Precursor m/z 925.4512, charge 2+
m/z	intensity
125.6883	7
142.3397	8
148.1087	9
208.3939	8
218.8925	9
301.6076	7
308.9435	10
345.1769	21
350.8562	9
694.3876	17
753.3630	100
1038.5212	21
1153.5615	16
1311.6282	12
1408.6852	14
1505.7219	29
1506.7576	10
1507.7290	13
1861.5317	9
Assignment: KTDPPSADAGTDYVGISR 0.90
Monoisotopic mass: 1848.8854 Da; Mass error: +1.3 ppm; Explained intensity: 70%; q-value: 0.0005; From protein: FRAS1-related extracellular matrix protein 2 (FREM2, Q5SZK8); Taxon: Homo sapiens; Observed mass: 1848.888 Da; Order not fixed by the main ion series: K1-D3, S6-A7, A9-D12, Y13-R18
Fragment annotation: 345.18 = b3 | 694.39 = y6 | 753.36 = y15++ | 1038.52 = y10 | 1153.56 = y11 | 1311.63 = y13 | 1408.69 = y14 | 1505.72 = y15

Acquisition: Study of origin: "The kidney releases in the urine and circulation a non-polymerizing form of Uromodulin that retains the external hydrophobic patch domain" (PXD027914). The biological source of the sample is Homo sapiens. The sample: material: urine; method: Orbitrap Exploris 480, FAIMS 3 compensation voltages, 180 min gradient. Cleaved with trypsin. MS2 fragmentation method: HCD.